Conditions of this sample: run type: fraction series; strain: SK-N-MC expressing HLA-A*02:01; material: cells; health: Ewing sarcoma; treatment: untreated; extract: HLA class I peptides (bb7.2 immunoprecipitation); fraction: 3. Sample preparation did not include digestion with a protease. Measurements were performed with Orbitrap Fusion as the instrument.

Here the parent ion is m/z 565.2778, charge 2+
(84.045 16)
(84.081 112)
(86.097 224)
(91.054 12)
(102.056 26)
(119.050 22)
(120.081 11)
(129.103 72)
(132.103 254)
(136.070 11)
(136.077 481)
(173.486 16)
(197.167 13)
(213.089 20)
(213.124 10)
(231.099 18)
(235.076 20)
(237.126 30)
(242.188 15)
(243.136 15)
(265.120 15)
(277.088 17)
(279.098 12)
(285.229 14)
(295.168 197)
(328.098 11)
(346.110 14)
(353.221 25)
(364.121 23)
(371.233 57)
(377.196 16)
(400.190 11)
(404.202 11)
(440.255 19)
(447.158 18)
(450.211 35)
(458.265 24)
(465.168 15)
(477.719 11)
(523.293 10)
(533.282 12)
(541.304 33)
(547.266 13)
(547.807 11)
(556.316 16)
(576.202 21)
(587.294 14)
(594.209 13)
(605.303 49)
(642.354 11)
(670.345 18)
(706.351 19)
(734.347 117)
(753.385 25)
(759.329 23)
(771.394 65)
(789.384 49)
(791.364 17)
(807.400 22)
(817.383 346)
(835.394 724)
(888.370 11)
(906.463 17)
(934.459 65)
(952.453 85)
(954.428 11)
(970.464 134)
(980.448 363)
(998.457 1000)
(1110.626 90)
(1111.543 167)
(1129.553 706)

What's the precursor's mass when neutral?
1128.541 Da, found by subtracting 1.00728 from the m/z and multiplying the difference by 2.

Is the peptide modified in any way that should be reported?
Yes, record oxidation on M5.

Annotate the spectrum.
998.457 (b(8)), 835.394 (b(7)), 1129.553 (prec), 136.077 (imm(Y)), 980.448 (b(8)-H2O), 817.383 (b(7)-H2O), 132.103 (y(1)), 86.097 (imm(L/I)), 295.168 (y(2)), 970.464 (a(8)), 734.347 (b(6)), 84.081 (imm(K-NH3)), 934.459 (b(8)-CH4SO), 771.394 (b(7)-CH4SO), 371.233 (b(3)), 605.303 (b(5)), 541.304 (b(5)-CH4SO), 237.126 (internal-TY-CO), 102.056 (imm(E)), 353.221 (b(3)-H2O), 458.265 (b(4)), 759.329 (y(6)), 364.121 (internal-ESM[Oxidation]), 807.400 (a(7)), 213.089 (internal-ET-H2O), 235.076 (internal-SM[Oxidation]), 706.351 (a(6)), 440.255 (b(4)-H2O), 670.345 (b(6)-CH4SO), 231.099 (internal-ET), 277.088 (internal-M[Oxidation]E), 84.045 (imm(E-H2O)), 465.168 (internal-SM[Oxidation]ET), 265.120 (internal-TY), 242.188 (b(2)), 243.136 (internal-LE), 587.294 (b(5)-H2O), 346.110 (internal-ESM[Oxidation]-H2O), 533.282 (prec-CH4SO^2), 888.370 (y(7))

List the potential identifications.
KLESM[Oxidation]ETYL [99%]

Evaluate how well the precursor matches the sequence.
By calculation the m/z is 565.2759, which means an error of +3.3 ppm.

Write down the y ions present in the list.
y1, y2, y6 and y7.

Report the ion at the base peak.
The signal at m/z 998.457 is annotated b(8): the first 8 residues (KLESMETY), charge 1+.

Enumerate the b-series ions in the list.
b2, b3, b4, b5, b6, b7 and b8.